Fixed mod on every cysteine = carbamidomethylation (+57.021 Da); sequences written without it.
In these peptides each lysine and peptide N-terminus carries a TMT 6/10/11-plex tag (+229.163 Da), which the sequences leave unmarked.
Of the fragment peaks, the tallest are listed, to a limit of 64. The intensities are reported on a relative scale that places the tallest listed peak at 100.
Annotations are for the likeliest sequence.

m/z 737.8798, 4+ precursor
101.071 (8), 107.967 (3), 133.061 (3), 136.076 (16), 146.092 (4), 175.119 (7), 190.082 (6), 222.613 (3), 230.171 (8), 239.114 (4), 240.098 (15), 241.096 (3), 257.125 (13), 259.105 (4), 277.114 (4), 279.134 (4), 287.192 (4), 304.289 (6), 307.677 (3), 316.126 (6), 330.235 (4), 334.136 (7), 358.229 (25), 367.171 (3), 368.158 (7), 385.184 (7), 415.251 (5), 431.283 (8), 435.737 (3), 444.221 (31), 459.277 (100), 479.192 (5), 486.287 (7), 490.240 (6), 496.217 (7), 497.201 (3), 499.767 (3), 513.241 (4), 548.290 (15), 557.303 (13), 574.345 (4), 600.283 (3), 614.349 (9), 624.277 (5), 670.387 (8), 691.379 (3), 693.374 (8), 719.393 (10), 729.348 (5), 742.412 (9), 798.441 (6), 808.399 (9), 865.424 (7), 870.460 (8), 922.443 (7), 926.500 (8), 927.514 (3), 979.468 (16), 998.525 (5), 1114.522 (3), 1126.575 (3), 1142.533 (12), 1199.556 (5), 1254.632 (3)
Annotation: Imm-Q 101.071 | y1 175.119 | y4^2 222.613 | tag ion 230.171 | a1 330.235 | b1 358.229 | QQQ internal 385.184 | y4 444.221 | b2 486.287 | QQQQ internal 513.241 | y5 557.303 | b3 614.349 | y6 670.387 | b4 742.412 | y7 798.441 | b5 870.460 | y8 926.500 | b6 998.525 | b7 1126.575 | b8 1254.632
Potential peptides: {"QQQQQQQQQQQQQQQQILPGDR": "near certain"}
Molecular formula: C117[13C]4H199N42[15N]O43
Theoretical neutral mass: 2947.4811 Da
Protein: Misshapen-like kinase 1 (Mink1, F1LP90)
Neutral mass: 2947.490 Da

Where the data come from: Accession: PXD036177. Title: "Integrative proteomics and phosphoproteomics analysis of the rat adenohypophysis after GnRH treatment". The sample was sourced from Rattus norvegicus. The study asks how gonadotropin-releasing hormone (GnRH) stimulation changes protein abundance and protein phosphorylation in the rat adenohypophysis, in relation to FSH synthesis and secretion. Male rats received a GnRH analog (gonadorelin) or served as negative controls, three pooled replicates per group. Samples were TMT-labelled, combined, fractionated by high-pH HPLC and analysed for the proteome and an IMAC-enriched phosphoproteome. Sample details: material: adenohypophysis; multiplexed conditions: negative control and GnRH (gonadorelin) treated. Peptides were produced with trypsin as the protease. Peptides were fragmented with HCD and the spectra were recorded on Q Exactive HF.